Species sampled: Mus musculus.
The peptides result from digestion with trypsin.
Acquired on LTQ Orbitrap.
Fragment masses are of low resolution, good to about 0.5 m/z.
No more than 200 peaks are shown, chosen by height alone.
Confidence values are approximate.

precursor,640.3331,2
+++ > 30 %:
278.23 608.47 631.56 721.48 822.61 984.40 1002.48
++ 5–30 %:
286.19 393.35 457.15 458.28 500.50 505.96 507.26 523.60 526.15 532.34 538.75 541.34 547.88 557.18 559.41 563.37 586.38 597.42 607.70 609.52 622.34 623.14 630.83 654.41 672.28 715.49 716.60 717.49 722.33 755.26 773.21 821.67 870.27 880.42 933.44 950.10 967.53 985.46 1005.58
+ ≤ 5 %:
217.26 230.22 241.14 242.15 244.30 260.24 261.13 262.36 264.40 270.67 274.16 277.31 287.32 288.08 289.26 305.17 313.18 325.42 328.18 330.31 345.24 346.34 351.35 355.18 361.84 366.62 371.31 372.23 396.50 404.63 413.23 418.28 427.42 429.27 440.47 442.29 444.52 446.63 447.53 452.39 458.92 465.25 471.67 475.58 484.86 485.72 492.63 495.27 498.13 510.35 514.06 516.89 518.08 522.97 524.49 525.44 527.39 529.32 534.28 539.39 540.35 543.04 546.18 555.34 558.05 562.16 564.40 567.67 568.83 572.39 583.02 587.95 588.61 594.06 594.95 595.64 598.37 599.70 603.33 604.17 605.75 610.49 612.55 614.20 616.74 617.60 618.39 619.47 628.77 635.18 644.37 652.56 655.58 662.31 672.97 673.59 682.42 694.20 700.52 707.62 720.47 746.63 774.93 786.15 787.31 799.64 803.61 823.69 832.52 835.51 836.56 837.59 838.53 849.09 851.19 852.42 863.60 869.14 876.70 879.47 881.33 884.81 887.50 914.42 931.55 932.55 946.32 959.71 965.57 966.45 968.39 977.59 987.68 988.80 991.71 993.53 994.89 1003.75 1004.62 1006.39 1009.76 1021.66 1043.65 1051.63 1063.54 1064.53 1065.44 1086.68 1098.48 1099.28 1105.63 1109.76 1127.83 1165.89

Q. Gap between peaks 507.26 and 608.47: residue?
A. Taking the difference yields 101.21, in agreement with threonine (T), residue mass 101.05.

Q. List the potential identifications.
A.
#1 TDLQTITNDPR(+6.02): 99%

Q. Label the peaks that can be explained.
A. 278.23 = y2, 393.35 = y3, 458.28 = b4, 507.26 = y4, 532.34 = y9^2, 541.34 = b5-H2O, 559.41 = b5, 608.47 = y5, 609.52 = y5 iso1, 631.56 = precursor-H2O^2, 654.41 = b6-H2O, 655.58 = b6-H2O iso1, 672.28 = b6, 721.48 = y6, 722.33 = y6 iso1, 755.26 = b7-H2O, 822.61 = y7, 823.69 = y7 iso1, 984.40 = b9-H2O, 1002.48 = b9

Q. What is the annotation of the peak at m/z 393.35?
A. The identity of the m/z 393.35 peak is y3: the last 3 residues (DPR), charge 1+.

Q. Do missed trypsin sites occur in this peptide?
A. None.